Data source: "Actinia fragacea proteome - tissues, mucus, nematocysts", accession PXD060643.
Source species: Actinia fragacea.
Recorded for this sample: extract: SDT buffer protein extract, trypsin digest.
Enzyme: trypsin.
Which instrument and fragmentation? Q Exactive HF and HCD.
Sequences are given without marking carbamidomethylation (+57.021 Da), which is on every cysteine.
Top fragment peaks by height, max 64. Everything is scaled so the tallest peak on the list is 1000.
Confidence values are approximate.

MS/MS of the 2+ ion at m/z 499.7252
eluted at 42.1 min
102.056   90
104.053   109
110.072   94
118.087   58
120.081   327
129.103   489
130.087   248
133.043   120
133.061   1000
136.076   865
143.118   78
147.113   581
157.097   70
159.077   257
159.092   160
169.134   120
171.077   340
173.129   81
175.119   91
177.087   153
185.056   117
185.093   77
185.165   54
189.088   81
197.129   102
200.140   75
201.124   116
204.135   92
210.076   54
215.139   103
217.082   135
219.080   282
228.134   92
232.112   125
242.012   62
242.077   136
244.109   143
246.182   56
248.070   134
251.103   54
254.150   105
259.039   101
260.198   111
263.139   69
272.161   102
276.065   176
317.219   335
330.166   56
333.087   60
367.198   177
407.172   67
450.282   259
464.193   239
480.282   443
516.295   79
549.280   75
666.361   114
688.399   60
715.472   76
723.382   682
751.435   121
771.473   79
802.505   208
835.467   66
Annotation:
129.103 → y1-H2O
130.087 → y1-NH3
133.043 → imm(C(cam))
136.076 → imm(Y)
147.113 → y1
159.092 → imm(W)
248.070 → a2
260.198 → y2
276.065 → b2
317.219 → y3
333.087 → b3
407.172 → internal-GWY
464.193 → internal-GWYG
480.282 → y4
666.361 → y5
723.382 → y6
Top hit: DCGWYGIK
Confidence: near certain
Modified residues: only the fixed ones | Calculated monoisotopic mass: 997.4328 Da | Share of listed intensity explained: 43% | Cleavages seen: 6 of 7 | Protein: Integumentary mucin C.1-like (LOC116298803, A0A6P8IC48) | Position in protein: 91-98 | Precursor neutral mass: 997.436 Da